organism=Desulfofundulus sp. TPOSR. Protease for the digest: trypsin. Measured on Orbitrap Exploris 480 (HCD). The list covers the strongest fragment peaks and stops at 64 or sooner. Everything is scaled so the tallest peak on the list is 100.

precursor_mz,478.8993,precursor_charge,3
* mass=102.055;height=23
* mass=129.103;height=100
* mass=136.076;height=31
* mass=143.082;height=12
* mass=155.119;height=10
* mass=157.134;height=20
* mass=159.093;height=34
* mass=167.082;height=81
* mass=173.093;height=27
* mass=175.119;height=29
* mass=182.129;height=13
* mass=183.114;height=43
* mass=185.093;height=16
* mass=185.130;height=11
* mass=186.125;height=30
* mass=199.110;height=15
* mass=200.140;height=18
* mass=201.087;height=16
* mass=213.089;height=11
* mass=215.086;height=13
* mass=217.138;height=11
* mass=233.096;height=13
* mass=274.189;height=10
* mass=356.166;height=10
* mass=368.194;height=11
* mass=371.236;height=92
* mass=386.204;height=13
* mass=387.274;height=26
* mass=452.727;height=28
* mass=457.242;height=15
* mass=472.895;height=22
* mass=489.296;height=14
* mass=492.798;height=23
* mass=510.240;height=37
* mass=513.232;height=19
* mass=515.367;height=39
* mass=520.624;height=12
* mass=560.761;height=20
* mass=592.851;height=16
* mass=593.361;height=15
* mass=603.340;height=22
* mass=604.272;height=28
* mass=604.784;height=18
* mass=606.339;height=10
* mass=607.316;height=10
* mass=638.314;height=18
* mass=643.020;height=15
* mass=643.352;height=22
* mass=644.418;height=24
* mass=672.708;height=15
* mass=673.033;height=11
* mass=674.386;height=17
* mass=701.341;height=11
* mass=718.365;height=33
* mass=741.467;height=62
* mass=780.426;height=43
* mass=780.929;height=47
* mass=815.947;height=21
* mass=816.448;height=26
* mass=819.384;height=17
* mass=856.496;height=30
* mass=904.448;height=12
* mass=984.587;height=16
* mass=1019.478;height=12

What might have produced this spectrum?
QVSTDWDNWKR
ID confidence: firm

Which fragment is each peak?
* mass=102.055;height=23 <unassigned>
* mass=129.103;height=100 <unassigned>
* mass=136.076;height=31 <unassigned>
* mass=143.082;height=12 <unassigned>
* mass=155.119;height=10 <unassigned>
* mass=157.134;height=20 <unassigned>
* mass=159.093;height=34 <immonium W>
* mass=167.082;height=81 <unassigned>
* mass=173.093;height=27 <unassigned>
* mass=175.119;height=29 <y1>
* mass=182.129;height=13 <unassigned>
* mass=183.114;height=43 <unassigned>
* mass=185.093;height=16 <unassigned>
* mass=185.130;height=11 <unassigned>
* mass=186.125;height=30 <unassigned>
* mass=199.110;height=15 <unassigned>
* mass=200.140;height=18 <a2>
* mass=201.087;height=16 <unassigned>
* mass=213.089;height=11 <unassigned>
* mass=215.086;height=13 <unassigned>
* mass=217.138;height=11 <unassigned>
* mass=233.096;height=13 <unassigned>
* mass=274.189;height=10 <unassigned>
* mass=356.166;height=10 <unassigned>
* mass=368.194;height=11 <unassigned>
* mass=371.236;height=92 <unassigned>
* mass=386.204;height=13 <unassigned>
* mass=387.274;height=26 <unassigned>
* mass=452.727;height=28 <y6^2>
* mass=457.242;height=15 <unassigned>
* mass=472.895;height=22 <precursor-18^3>
* mass=489.296;height=14 <y3>
* mass=492.798;height=23 <unassigned>
* mass=510.240;height=37 <y7^2>
* mass=513.232;height=19 <b5-18>
* mass=515.367;height=39 <unassigned>
* mass=520.624;height=12 <unassigned>
* mass=560.761;height=20 <y8^2>
* mass=592.851;height=16 <unassigned>
* mass=593.361;height=15 <unassigned>
* mass=603.340;height=22 <y4>
* mass=604.272;height=28 <y9^2>
* mass=604.784;height=18 <unassigned>
* mass=606.339;height=10 <unassigned>
* mass=607.316;height=10 <unassigned>
* mass=638.314;height=18 <unassigned>
* mass=643.020;height=15 <unassigned>
* mass=643.352;height=22 <unassigned>
* mass=644.418;height=24 <unassigned>
* mass=672.708;height=15 <unassigned>
* mass=673.033;height=11 <unassigned>
* mass=674.386;height=17 <unassigned>
* mass=701.341;height=11 <y5-17>
* mass=718.365;height=33 <y5>
* mass=741.467;height=62 <unassigned>
* mass=780.426;height=43 <unassigned>
* mass=780.929;height=47 <unassigned>
* mass=815.947;height=21 <unassigned>
* mass=816.448;height=26 <unassigned>
* mass=819.384;height=17 <unassigned>
* mass=856.496;height=30 <unassigned>
* mass=904.448;height=12 <y6>
* mass=984.587;height=16 <unassigned>
* mass=1019.478;height=12 <y7>

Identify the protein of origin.
DUF3243 domain-containing protein (SAMN02745219_01740, A0A1M6GHW1, Desulfofundulus thermosubterraneus), residues 5 to 15.

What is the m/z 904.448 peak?
Ion: y6. m/z: 904.448. Corresponds to the last 6 residues (WDNWKR), charge 1+.